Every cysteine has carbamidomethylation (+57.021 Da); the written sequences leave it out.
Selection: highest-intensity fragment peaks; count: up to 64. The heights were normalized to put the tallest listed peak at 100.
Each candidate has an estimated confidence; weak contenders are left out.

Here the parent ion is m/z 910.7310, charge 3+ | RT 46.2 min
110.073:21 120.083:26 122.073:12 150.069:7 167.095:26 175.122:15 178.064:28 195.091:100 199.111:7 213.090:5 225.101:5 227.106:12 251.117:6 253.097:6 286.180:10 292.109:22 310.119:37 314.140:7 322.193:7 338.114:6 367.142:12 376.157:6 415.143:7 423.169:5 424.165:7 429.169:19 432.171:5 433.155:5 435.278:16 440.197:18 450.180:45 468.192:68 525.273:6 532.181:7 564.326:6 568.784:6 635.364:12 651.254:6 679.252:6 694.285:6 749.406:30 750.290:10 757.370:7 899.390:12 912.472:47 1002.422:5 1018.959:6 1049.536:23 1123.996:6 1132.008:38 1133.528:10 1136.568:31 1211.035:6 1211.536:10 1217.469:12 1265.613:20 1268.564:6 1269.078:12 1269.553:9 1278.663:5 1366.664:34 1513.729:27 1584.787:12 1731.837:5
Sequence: HDGTPESDCFAFTESHYNAELFR - confident
Modified residues: only the fixed ones; Formula: C119H164N32O41S; Precursor error: +9.5 ppm; Explained intensity: 46%; Protein's organism: Homo sapiens; Stretches of unproven order: H1-D2, T4-C9, F10-A11
Assignments:
110.073 21 immonium H
120.083 26 immonium F
122.073 12 unknown
150.069 7 unknown
167.095 26 unknown
175.122 15 y1+
178.064 28 unknown
195.091 100 unknown
199.111 7 unknown
213.090 5 unknown
225.101 5 a2+
227.106 12 unknown
251.117 6 unknown
253.097 6 b2+
286.180 10 unknown
292.109 22 b3-H2O+
310.119 37 b3+
314.140 7 int(PES)
322.193 7 y2+
338.114 6 unknown
367.142 12 unknown
376.157 6 unknown
415.143 7 unknown
423.169 5 unknown
424.165 7 unknown
429.169 19 int(PESD)
432.171 5 unknown
433.155 5 unknown
435.278 16 y3+
440.197 18 unknown
450.180 45 unknown
468.192 68 unknown
525.273 6 y8++
532.181 7 unknown
564.326 6 y4+
568.784 6 y9++
635.364 12 y5+
651.254 6 unknown
679.252 6 unknown
694.285 6 unknown
749.406 30 y6+
750.290 10 unknown
757.370 7 y12++
899.390 12 unknown
912.472 47 y7+
1002.422 5 unknown
1018.959 6 unknown
1049.536 23 y8+
1123.996 6 unknown
1132.008 38 unknown
1133.528 10 unknown
1136.568 31 y9+
1211.035 6 y20++
1211.536 10 y20++ iso1
1217.469 12 b11+
1265.613 20 y10+
1268.564 6 unknown
1269.078 12 unknown
1269.553 9 unknown
1278.663 5 unknown
1366.664 34 y11+
1513.729 27 y12+
1584.787 12 unknown
1731.837 5 y14+

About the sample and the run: The sample was prepared from Homo sapiens. Fragment ions were generated by HCD.